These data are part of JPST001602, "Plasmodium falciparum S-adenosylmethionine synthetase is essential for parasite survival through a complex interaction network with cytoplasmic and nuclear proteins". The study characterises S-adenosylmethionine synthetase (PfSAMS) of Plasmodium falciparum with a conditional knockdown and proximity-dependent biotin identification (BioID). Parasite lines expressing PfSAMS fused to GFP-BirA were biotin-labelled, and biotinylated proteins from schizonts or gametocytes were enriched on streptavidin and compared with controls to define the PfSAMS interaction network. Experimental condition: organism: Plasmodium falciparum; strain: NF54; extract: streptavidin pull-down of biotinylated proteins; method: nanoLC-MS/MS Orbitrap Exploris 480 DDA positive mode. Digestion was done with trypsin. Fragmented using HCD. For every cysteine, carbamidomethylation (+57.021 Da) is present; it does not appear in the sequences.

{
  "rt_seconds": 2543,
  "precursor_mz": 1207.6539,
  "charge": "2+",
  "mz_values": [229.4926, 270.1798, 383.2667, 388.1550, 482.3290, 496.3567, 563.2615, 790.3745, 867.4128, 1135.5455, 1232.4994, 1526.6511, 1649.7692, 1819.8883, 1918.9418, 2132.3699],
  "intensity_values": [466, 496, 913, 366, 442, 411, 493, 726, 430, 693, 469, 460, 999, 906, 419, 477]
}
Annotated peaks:
563.2615 y5
790.3745 y8
1135.5455 y11
1649.7692 y17
1819.8883 y19
1918.9418 y20
270.1798 b3
383.2667 b4
496.3567 b5
Candidate: LGVLLVGIGGNNATTMLGGICANAK
Reliability: very likely, 90%
Close rivals: none
Calculated mass: 2413.2821 Da
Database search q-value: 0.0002
Measured neutral mass: 2413.293 Da